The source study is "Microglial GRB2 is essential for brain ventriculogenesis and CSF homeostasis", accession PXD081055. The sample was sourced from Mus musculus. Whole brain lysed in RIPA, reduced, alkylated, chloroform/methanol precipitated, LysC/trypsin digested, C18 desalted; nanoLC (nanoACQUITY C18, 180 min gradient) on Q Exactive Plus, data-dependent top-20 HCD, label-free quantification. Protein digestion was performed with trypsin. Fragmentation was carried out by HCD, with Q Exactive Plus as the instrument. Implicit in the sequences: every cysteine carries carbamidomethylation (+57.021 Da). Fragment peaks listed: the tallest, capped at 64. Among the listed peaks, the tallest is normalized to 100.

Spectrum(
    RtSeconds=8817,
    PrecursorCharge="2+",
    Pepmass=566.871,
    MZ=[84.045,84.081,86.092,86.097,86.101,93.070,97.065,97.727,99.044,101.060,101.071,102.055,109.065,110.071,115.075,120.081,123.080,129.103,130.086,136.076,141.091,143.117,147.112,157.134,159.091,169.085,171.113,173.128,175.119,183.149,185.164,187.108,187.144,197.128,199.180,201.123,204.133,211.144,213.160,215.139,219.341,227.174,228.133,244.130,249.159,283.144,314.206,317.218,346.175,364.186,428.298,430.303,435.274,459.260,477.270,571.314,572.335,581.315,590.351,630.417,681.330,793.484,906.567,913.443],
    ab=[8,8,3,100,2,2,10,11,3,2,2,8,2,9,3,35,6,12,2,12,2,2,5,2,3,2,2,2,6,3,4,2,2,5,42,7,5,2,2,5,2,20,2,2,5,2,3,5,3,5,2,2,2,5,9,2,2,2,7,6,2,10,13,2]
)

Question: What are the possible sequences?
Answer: LIIYSLLIGK
ID confidence: 0.99

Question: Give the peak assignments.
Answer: 84.081: immonium K-NH3, 86.097: immonium L/I, 129.103: y1-H2O+, 130.086: y1-NH3+, 136.076: immonium Y, 143.117: internal-IG-CO, 147.112: y1+, 171.113: internal-IG, 173.128: internal-SL-CO, 187.108: y2-NH3+, 199.180: a2+, 201.123: internal-SL, 204.133: y2+, 227.174: b2+, 314.206: internal-SLL, 317.218: y3+, 346.175: internal-IYS-H2O, 364.186: internal-IYS, 430.303: y4+, 477.270: internal-IIYS, 572.335: b5-H2O+, 590.351: b5+, 630.417: y6+, 793.484: y7+, 906.567: y8+

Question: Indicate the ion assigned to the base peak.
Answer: Ion: immonium L/I. m/z: 86.097. Corresponds to the immonium ion of leucine or isoleucine.